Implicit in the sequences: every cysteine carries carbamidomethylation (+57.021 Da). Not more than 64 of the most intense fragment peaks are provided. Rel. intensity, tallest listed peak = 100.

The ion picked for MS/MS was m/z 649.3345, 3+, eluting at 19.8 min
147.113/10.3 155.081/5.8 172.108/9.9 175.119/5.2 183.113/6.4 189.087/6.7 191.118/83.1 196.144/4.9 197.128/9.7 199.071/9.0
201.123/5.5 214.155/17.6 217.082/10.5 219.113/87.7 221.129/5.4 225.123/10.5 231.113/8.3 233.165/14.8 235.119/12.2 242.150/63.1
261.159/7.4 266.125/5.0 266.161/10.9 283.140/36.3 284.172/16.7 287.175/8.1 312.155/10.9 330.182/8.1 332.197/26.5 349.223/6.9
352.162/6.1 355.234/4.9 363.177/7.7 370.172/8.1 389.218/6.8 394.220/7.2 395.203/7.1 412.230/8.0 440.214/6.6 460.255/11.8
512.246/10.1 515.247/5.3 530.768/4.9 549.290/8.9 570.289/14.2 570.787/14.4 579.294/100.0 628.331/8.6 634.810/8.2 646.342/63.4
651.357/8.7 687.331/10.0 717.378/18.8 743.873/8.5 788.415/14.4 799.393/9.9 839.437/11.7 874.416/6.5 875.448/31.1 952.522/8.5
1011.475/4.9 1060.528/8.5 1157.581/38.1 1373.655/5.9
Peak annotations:
  147.113 y1
  284.172 y2
  412.230 y3
  549.290 y4
  646.342 y5
  717.378 y6
  788.415 y7
  875.448 y8
  1060.528 y10
  530.768 y10++
  1157.581 y11
  579.294 y11++
  1373.655 y13
  687.331 y13++
  743.873 y14++
  219.113 b2
  332.197 b3
  460.255 b4
  266.161 y2-H2O
  394.220 y3-H2O
  395.203 y3-NH3
  570.289 y11-H2O++
  570.787 y11-NH3++
  634.810 y12-H2O++
  799.393 y15-NH3++
  191.118 a2
  155.081 int. PG
  183.113 int. IS-H2O
  189.087 int. SE-CO
  199.071 int. SE-H2O
  201.123 int. IS
  214.155 int. LQ-CO
  217.082 int. SE
  233.165 int. FL-CO
  235.119 int. PH
  242.150 int. LQ
  261.159 int. FL
  266.125 int. HQ
  283.140 int. PGQ
  355.234 int. LQI
  363.177 int. PHQ
  370.172 int. PGQS
  389.218 int. FLQ
  512.246 int. PGQSAA
Candidate: AFLQISEPGQSAAPHQHK [0.99]
Modifications: none
Chemical formula: C86H132N26O26
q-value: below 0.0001
From protein: Chaperone protein HscA homolog (hscA, B6EGX9)
Organism: Aliivibrio salmonicida

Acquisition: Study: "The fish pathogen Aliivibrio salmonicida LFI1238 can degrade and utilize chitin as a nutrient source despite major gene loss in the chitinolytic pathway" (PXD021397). Sample origin: Aliivibrio salmonicida LFI1238. Conditions of this sample: strain: LFI1238; medium: minimal medium with 1% beta-chitin as sole carbon source; time: mid-exponential phase. Enzymatic digestion was performed using trypsin. Mass spectrometer: Q Exactive. Fragmentation method: HCD.